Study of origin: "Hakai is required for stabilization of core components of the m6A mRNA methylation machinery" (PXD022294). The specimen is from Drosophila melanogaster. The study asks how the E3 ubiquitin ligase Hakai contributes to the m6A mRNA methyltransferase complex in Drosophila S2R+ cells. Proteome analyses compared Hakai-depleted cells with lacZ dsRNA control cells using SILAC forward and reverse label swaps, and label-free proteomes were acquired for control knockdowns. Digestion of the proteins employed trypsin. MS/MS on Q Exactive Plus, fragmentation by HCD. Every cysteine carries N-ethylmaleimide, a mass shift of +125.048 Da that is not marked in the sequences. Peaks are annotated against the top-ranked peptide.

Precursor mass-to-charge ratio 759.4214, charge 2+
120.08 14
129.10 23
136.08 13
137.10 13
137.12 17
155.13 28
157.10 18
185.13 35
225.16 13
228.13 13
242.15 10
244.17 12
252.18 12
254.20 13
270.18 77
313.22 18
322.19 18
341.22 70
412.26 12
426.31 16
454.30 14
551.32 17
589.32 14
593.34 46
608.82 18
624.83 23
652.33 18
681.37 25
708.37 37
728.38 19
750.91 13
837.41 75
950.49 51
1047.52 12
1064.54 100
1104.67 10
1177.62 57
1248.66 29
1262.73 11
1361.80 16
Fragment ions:
y9 1064.54
b3 270.18
y7 837.41
b4 341.22
y10 1177.62
y8 950.49
y5 593.34
y6 708.37
y1 185.13
y11 1248.66
y12 2+ 681.37
a2 129.10
y11 2+ 624.83
y2 322.19
b2 157.10
a4 313.22
b6-NH3 551.32
a5 426.31
b5 454.30
y10 2+ 589.32
internal-LN 228.13
precursor-NH3 2+ 750.91
y9-NH3 1047.52
Top hit: GVLALNLEDGTLHR[Label:13C(6)15N(4)] (99%)
Modified residues: a heavy SILAC label on R14
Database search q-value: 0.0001
Source protein: Succinate dehydrogenase [ubiquinone] flavoprotein subunit, mitochondrial (SdhA, Q94523)
Location: 230-243
Taxon: Drosophila melanogaster
Observed mass: 1516.828 Da
Order not shown by the fragments: G1-V2, G10-L12